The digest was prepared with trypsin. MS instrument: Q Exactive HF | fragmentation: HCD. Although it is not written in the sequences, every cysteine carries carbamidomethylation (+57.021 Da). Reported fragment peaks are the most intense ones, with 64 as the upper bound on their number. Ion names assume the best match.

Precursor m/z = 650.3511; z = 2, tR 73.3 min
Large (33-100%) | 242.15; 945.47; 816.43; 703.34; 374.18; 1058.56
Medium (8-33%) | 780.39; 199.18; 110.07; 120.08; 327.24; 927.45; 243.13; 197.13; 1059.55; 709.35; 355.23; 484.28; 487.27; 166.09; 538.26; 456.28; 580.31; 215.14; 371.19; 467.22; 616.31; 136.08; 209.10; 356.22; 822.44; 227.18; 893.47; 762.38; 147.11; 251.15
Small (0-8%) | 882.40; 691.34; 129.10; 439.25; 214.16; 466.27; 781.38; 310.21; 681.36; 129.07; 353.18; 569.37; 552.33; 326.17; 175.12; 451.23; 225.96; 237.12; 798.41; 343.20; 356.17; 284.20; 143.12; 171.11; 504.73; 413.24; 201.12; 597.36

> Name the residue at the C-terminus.
F (phenylalanine).

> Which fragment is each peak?
b3 at 242.15, y8 at 945.47, y7 at 816.43, y6 at 703.34, y3 at 374.18, y9 at 1058.56, internal LL-CO at 199.18, Imm-H at 110.07, Imm-F at 120.08, a4 at 327.24, y8-H2O at 927.45, b4 at 355.23, b5 at 484.28, y4 at 487.27, y1 at 166.09, a5 at 456.28, internal SELH at 467.22, y5 at 616.31, internal HA at 209.10, internal LLE at 356.22, internal LL at 227.18, internal LH at 251.15, a3 at 214.16, b5-H2O at 466.27, b2 at 129.07, a6 at 569.37, internal ELHA at 451.23, y2 at 237.12, y7-H2O at 798.41, y3-H2O at 356.17, internal GLL at 284.20, internal GL-CO at 143.12, internal GL at 171.11, internal GLLE at 413.24, internal LS at 201.12, b6 at 597.36

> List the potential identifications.
AGLLELSELHAF (secure)

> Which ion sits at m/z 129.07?
The peak at m/z 129.07 comes from b2, that is, the first 2 residues (AG), charge 1+.

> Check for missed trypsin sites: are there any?
No site was missed.

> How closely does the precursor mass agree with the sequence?
Compared with the calculated m/z (650.3508), the error amounts to +0.5 ppm.